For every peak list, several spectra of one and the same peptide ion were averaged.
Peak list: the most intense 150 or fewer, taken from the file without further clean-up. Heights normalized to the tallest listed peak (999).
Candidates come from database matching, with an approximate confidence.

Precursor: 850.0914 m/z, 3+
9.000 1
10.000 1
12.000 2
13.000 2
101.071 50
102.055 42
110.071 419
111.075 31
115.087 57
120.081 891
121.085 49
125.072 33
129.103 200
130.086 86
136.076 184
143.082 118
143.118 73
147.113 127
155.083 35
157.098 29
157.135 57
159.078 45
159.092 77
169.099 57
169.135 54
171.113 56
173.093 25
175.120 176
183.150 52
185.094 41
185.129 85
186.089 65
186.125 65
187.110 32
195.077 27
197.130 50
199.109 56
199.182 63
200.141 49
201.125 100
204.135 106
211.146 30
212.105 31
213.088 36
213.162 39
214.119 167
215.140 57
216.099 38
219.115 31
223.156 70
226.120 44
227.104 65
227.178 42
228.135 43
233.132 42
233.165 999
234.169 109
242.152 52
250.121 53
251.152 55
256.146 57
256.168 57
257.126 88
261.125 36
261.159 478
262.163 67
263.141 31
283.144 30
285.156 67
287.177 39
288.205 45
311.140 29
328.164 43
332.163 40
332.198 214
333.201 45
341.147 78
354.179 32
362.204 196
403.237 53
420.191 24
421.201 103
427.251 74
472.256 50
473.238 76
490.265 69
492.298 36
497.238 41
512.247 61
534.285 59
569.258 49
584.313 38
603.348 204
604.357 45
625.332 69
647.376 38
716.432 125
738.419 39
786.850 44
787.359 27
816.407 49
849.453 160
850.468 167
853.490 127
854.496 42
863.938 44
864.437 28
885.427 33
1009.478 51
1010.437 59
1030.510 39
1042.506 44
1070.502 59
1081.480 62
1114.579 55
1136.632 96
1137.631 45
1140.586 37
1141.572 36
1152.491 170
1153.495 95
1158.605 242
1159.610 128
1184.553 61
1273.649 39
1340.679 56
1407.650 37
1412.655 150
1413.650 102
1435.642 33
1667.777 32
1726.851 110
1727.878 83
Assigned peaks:
101.071	immonium Q
110.071	immonium H
111.075	immonium H 13C
115.087	internal-AA-CO
120.081	immonium F
121.085	immonium F 13C
129.103	y1-H2O
130.086	y1-NH3
136.076	immonium Y
143.082	internal-AA
147.113	y1
157.135	internal-IA-CO
159.078	internal-TG
159.092	immonium W
173.093	y4-NH3++
185.094	internal-DP-CO
185.129	internal-IA
186.089	internal-AN
186.125	y2-H2O
187.110	y2-NH3
199.182	internal-IL-CO
200.141	internal-NI-CO
204.135	y2
213.088	internal-DP
214.119	internal-AAA
216.099	internal-TGG
223.156	internal-HI-CO
227.178	internal-IL
228.135	internal-NI
233.132	internal-YP-CO
233.165	a2
234.169	a2 13C
242.152	internal-LQ
251.152	internal-HI
256.168	internal-IAA
257.126	internal-AAN
261.125	internal-YP
261.159	b2
262.163	b2 13C
285.156	internal-AAAA
328.164	internal-AAAN
332.198	b3
333.201	b3 13C
362.204	y4
403.237	b4
420.191	internal-AANY
421.201	internal-PWH
427.251	y8++
472.256	y5-H2O
473.238	y5-NH3
490.265	y5
492.298	internal-HILQ
512.247	internal-IDPW
534.285	internal-PWHI
603.348	y6
604.357	y6 13C
647.376	internal-PWHIL
716.432	y7
853.490	y8
854.496	y8 13C
863.938	y15++
864.437	y15++ 13C
1042.506	a10
1070.502	b10
1136.632	y10
1137.631	y10 13C
1184.553	b11
1412.655	b13
1413.650	b13 13C
1726.851	y15
1727.878	y15 13C
Best match: FIAAAANYPENIDPWHILQTGGK, carrying a sodium ion in place of a proton (+21.982 Da) at an undetermined site 99%
Protein: NADPH-dependent aldehyde reductase YqhD (yqhD, Q46856)
Organism: Escherichia coli

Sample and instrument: The sample under study is from Escherichia coli. Dissociation method: HCD.